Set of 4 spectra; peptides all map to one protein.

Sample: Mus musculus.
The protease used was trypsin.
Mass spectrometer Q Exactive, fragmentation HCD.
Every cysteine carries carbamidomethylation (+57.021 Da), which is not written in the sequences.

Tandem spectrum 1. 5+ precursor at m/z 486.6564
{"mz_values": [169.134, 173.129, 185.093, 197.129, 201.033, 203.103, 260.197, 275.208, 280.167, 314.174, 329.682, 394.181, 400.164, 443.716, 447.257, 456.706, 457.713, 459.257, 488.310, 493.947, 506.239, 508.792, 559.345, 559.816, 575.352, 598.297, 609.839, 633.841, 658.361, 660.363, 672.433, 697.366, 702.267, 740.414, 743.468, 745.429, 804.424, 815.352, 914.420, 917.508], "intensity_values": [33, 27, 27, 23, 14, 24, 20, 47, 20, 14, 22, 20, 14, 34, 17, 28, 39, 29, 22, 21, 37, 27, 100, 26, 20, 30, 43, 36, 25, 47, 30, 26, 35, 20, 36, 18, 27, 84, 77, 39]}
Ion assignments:
275.21: y2
447.26: y4
575.35: y5
804.42: y7
917.51: y8
459.26: y8++
508.79: y9++
609.84: y11++
660.36: y12++
702.27: b6
815.35: b7
914.42: b8
457.71: b8++
506.24: b9++
169.13: VP-CO internal
185.09: TT-H2O internal
197.13: VP internal
203.10: TT internal
314.17: AEI internal
Candidate: GCFHAEIVPVTTTVLNDKGDKK 0.99

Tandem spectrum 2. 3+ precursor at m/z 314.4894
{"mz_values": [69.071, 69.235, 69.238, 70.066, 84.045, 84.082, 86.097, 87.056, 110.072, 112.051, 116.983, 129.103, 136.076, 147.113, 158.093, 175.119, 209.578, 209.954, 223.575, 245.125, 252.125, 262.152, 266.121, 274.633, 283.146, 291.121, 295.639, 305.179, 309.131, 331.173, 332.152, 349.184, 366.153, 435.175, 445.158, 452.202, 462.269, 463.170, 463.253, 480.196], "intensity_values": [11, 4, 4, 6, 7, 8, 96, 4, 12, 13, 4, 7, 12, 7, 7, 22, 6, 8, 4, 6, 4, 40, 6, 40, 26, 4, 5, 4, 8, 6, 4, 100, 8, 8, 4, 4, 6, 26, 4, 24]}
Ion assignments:
175.12: y1
262.15: y2
349.18: y3
462.27: y4
309.13: b3
366.15: b4
480.20: b5
158.09: y1-NH3
245.13: y2-NH3
331.17: y3-H2O
291.12: b3-H2O
463.17: b5-NH3
452.20: a5
86.10: imm L/I
87.06: imm N
110.07: imm H
Candidate: GNHGNISSR 0.99

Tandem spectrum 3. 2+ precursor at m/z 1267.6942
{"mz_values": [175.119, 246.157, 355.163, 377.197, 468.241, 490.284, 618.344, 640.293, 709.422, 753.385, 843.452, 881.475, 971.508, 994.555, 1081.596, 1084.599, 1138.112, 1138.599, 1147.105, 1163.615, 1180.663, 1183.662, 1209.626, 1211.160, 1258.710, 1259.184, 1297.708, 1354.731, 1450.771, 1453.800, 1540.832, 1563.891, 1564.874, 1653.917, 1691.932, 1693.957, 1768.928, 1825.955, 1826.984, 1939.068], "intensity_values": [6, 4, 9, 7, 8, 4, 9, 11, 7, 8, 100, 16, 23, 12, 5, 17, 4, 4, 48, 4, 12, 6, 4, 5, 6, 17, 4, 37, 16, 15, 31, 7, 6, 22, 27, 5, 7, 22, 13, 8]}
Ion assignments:
175.12: y1
246.16: y2
377.20: y3
490.28: y4
618.34: y6
843.45: y9
971.51: y10
1084.60: y11
1183.66: y12
1297.71: y13
1354.73: y14
1453.80: y15
1540.83: y16
1653.92: y17
1768.93: y18
1825.96: y19
1939.07: y20
1147.11: y23++
1211.16: y24++
709.42: b6
881.48: b8
994.56: b9
1081.60: b10
1180.66: b11
1450.77: b14
1563.89: b15
1691.93: b16
1138.11: y23-H2O++
1138.60: y23-NH3++
1163.62: b11-NH3
1258.71: precursor-H2O++
1259.18: precursor-NH3++
355.16: PEQ internal
640.29: PEQLGD internal
Candidate: LKPEQLGDISVGNVLQPGAGAIMAR 0.99

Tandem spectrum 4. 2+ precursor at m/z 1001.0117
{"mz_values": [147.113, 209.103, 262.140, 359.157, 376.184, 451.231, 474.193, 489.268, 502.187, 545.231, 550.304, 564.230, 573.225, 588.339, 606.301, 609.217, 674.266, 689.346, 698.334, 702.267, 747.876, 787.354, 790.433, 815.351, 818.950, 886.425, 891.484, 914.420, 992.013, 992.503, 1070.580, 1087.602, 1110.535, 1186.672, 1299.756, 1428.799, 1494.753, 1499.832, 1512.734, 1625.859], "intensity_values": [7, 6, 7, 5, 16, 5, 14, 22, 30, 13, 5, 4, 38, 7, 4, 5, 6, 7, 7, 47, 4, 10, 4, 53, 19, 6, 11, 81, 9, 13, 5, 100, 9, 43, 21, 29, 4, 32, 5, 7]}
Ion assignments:
147.11: y1
262.14: y2
376.18: y3
489.27: y4
588.34: y5
790.43: y7
891.48: y8
1087.60: y10
1186.67: y11
1299.76: y12
1428.80: y13
1499.83: y14
818.95: y15++
502.19: b4
573.23: b5
702.27: b6
815.35: b7
914.42: b8
1110.54: b10
606.30: b11++
359.16: y3-NH3
1070.58: y10-NH3
1494.75: b14-H2O
747.88: b14-H2O++
474.19: a4
545.23: a5
787.35: a7
886.43: a8
992.01: precursor-H2O++
992.50: precursor-NH3++
209.10: HA internal
451.23: HAEI internal
Candidate: GCFHAEIVPVTTTVLNDK 0.99

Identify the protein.
3-ketoacyl-CoA thiolase B, peroxisomal (Acaa1b, Q8VCH0).

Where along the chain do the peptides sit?
LKPEQLGDISVGNVLQPGAGAIMAR (78-102), GNHGNISSR (159-167), GCFHAEIVPVTTTVLNDK (217-234), GCFHAEIVPVTTTVLNDKGDKK (217-238).

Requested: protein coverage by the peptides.
A total of 56 of 424 residues (13%).